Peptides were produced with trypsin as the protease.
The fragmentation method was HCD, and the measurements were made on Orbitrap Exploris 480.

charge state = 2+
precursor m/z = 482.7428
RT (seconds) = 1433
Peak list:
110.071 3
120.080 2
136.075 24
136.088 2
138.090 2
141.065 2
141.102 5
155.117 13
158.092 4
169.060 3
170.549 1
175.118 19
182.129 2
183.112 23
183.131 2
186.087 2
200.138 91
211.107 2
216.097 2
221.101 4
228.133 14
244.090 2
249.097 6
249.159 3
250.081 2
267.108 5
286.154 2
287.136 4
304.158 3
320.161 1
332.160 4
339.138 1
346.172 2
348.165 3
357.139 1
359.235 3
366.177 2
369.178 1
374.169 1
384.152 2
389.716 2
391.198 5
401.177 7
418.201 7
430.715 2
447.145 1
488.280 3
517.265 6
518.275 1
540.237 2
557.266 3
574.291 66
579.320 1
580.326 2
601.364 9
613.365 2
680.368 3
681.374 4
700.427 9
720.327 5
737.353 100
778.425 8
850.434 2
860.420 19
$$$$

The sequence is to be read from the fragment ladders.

Precursor m/z = 482.7428, charge = 2+, neutral mass = 963.471 Da.

y ladder from the C-terminus, baseline water + proton = 19.018:
y1 175.118: +156.100 = R
y2 304.158: +129.040 = E
y3 418.201: +114.043 = N
y4 517.265: +99.064 = V
y5 574.291: +57.026 = G
y6 737.353: +163.062 = Y
y7 850.434: +113.081 = L/I
Difference between MH+ and the last y ion: 114.04 = N

We read the b series from the N-terminus, starting from a proton (1.007):
b2 228.133: +227.126 = possibly A + R, or L/I + N, or Q + V
b3 391.198: +163.065 = Y

The peptide that matches is NLYGVNER, with a calculated mass of 963.477 Da. The masses do not tell L from I, so that choice is not read from the ladders.

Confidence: 0.99
Assigned peaks: 136.075: Y immonium, 158.092: y1-NH3, 175.118: y1, 200.138: a2, 211.107: b2-NH3, 216.097: internal-NE-CO, 228.133: b2, 244.090: internal-NE, 286.154: y2-H2O, 287.136: y2-NH3, 304.158: y2, 320.161: internal-YGV, 369.178: y6++, 374.169: b3-NH3, 391.198: b3, 401.177: y3-NH3, 418.201: y3, 517.265: y4, 557.266: y5-NH3, 574.291: y5, 720.327: y6-NH3, 737.353: y6, 850.434: y7